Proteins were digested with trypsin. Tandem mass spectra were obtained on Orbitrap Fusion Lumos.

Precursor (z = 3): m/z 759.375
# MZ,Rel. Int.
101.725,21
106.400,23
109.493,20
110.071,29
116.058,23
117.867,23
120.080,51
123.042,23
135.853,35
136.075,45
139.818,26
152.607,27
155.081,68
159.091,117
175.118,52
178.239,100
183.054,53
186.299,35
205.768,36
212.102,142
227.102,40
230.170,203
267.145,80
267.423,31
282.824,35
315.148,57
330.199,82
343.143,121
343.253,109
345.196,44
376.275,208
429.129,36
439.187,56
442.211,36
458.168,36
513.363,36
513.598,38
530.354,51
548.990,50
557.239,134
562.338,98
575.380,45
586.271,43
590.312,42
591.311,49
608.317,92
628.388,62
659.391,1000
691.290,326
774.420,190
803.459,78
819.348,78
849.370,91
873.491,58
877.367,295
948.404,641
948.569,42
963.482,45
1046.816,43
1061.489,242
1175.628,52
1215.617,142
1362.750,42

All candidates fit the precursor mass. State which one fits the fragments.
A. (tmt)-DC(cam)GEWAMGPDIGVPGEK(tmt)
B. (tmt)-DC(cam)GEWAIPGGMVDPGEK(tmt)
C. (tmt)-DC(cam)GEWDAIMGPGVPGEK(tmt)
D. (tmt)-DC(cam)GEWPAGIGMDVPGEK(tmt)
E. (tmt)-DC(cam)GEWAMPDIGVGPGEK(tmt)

Answer: B
b and y ions matched: 8 for A, 13 for B, 7 for C, 8 for D and 8 for E.

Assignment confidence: 0.99
Annotated peaks:
376.275 y1
562.338 y3
659.391 y4
330.199 y4++
774.420 y5
873.491 y6
1215.617 y10
608.317 y10++
345.196 b1
691.290 b4
877.367 b5
948.404 b6
1061.489 b7
849.370 a5
155.081 int(PG)
212.102 int(PGG)
343.143 int(PGGM)
442.211 int(PGGMV)
557.239 int(PGGMVD)
159.091 imm. W
230.170 whole tag